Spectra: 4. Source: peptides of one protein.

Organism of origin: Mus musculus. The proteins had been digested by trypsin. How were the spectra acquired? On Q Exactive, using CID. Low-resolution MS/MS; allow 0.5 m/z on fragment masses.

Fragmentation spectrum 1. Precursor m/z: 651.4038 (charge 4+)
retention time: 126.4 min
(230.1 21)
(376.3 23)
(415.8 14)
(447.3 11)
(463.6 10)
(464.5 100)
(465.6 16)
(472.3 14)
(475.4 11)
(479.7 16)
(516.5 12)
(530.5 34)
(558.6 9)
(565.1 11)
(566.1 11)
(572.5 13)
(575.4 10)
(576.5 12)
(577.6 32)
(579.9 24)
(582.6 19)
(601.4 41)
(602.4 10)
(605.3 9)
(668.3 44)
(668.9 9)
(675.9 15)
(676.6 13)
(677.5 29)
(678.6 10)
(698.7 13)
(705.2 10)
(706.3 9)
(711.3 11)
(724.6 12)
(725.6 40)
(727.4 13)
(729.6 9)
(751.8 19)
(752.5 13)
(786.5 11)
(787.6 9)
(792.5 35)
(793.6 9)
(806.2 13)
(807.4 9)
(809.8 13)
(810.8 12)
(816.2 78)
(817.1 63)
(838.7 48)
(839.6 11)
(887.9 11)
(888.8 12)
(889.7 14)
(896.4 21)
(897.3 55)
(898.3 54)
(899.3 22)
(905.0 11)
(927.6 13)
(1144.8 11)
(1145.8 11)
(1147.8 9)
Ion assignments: 376.3 (y(1)), 464.5 (y(4) 2+), 472.3 (b(2)), 577.6 (y(6) 2+), 601.4 (b(3)), 602.4 (b(3) M+1), 668.3 (y(12) 3+), 675.9 (b(8) 2+), 711.3 (y(13) 3+), 725.6 (b(9) 2+), 838.7 (b(11) 2+), 905.0 (y(10) 2+), 927.6 (y(4))
Best candidate: (tmt)-IEEPPPTK(tmt)VPEPPK(tmt)K(tmt) (prob. 99%)

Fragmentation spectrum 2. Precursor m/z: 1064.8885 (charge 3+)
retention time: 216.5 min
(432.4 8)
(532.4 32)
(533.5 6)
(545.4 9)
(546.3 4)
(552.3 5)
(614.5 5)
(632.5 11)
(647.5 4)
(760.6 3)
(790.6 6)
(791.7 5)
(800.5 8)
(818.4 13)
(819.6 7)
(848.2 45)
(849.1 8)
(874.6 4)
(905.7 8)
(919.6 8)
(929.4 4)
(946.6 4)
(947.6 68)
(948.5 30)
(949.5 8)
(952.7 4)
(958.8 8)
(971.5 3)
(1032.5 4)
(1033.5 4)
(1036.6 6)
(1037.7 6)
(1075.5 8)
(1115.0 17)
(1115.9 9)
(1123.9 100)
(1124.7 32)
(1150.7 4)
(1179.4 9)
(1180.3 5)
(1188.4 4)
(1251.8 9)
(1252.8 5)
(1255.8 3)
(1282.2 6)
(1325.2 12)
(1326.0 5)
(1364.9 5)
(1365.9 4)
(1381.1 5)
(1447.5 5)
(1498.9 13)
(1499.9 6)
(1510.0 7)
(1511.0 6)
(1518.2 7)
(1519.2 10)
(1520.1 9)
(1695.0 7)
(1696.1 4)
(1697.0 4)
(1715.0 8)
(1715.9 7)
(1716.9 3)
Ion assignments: 432.4 (b(2)), 532.4 (y(2)), 533.5 (y(2) M+1), 545.4 (b(3)), 546.3 (b(3) M+1), 614.5 (b(4)-H2O), 632.5 (b(4)), 647.5 (y(3)), 760.6 (y(4)), 800.5 (b(5)-H2O), 818.4 (b(5)), 848.2 (y(13) 2+), 905.7 (y(14) 2+), 919.6 (a(6)), 947.6 (b(6)), 948.5 (b(6) M+1), 971.5 (b(16) 2+), 1036.6 (y(6)), 1123.9 (y(18) 2+), 1150.7 (y(7)), 1179.4 (y(19)-H2O 2+), 1188.4 (y(19) 2+), 1251.8 (y(8)), 1252.8 (y(8) M+1), 1364.9 (y(9)), 1365.9 (y(9) M+1), 1498.9 (b(11)), 1499.9 (b(11) M+1), 1510.0 (b(23) 2+), 1695.0 (y(13)), 1696.1 (y(13) M+1)
Best candidate: (tmt)-AMLSWEPPLEDGGSEITNYIIDK(tmt)R (prob. 99%)

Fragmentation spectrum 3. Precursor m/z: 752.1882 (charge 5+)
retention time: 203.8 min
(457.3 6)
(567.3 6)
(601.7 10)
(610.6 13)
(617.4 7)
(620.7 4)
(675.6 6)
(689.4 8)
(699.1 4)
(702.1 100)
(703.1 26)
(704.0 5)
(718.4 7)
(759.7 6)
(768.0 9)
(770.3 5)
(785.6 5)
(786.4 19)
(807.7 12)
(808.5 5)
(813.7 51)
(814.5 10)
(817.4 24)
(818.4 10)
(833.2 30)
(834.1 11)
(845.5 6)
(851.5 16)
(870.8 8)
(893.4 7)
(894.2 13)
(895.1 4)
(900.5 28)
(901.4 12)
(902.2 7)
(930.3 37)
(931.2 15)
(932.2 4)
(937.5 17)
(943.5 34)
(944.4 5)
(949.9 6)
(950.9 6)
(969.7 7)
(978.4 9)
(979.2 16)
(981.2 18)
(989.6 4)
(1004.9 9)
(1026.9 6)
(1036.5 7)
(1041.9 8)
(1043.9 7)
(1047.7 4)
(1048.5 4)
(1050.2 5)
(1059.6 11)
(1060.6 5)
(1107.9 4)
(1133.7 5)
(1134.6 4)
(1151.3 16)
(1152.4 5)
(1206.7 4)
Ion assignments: 457.3 (b(2)), 601.7 (y(14) 3+), 617.4 (b(3)), 702.1 (y(11) 2+), 768.0 (y(19) 3+), 813.7 (y(20) 3+), 817.4 (b(5)), 818.4 (b(5) M+1), 833.2 (y(13) 2+), 851.5 (y(21) 3+), 900.5 (y(22) 3+), 930.3 (y(15) 2+), 943.5 (y(23) 3+), 1004.9 (y(25) 3+), 1036.5 (y(8)), 1059.6 (b(7)), 1060.6 (b(7) M+1), 1107.9 (y(18) 2+), 1151.3 (y(19) 2+), 1206.7 (b(8))
Best candidate: (tmt)-QVC(cam)EALEFLHSQNIGHFDIRPENIIYQTR (prob. 99%)

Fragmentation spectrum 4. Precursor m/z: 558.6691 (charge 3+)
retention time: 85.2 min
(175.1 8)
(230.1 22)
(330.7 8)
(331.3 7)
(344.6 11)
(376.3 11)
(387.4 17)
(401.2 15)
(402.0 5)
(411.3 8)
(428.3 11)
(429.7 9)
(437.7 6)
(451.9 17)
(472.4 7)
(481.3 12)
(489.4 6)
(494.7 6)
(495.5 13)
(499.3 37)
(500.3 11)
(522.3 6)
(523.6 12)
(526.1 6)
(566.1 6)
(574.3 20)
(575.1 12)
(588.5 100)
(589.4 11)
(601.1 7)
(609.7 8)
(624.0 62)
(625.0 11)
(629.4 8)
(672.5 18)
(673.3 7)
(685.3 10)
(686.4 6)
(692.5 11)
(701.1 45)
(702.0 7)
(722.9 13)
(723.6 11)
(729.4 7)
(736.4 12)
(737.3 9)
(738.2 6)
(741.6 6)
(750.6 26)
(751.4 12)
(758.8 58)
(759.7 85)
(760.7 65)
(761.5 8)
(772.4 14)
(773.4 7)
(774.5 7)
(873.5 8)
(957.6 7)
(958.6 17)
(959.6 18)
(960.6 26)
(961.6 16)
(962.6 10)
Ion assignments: 175.1 (y(1)), 401.2 (b(3) 2+), 411.3 (y(4)-NH3), 428.3 (y(4)), 451.9 (b(4) 2+), 481.3 (y(5)-H2O), 495.5 (b(5) 2+), 499.3 (y(5)), 500.3 (y(5) M+1), 588.5 (b(7) 2+), 624.0 (b(8) 2+), 672.5 (y(11) 2+ or b(9) 2+), 685.3 (y(7)), 686.4 (y(7) M+1), 701.1 (b(10) 2+), 741.6 (b(11)-H2O 2+), 750.6 (b(11) 2+), 772.4 (y(8)), 773.4 (y(8) M+1), 873.5 (y(9))
Best candidate: (tmt)-TK(tmt)LTSGEAPGVR (prob. 99%)

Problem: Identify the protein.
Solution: Titin (Ttn, A2ASS6).